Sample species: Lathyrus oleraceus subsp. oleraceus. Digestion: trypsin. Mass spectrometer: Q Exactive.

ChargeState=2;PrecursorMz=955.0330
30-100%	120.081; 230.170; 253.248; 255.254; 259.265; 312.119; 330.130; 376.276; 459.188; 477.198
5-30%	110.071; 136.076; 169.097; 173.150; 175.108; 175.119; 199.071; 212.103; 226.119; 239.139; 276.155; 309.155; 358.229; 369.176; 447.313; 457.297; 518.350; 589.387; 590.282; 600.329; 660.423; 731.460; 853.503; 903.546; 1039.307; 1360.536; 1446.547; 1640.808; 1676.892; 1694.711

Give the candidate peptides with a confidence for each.
[Acetyl]-ADTFLITTTATAAAAAK[TMT6plex]
Reliability: 0.99

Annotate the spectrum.
mz,ion
120.081,imm. F
230.170,cleaved tag
312.119,b3-H2O
330.130,b3
376.276,y1
447.313,y2
459.188,b4-H2O
477.198,b4
518.350,y3
589.387,y4
590.282,b5
660.423,y5
731.460,y6
903.546,y8

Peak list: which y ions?
y1, y2, y3, y4, y5, y6 and y8.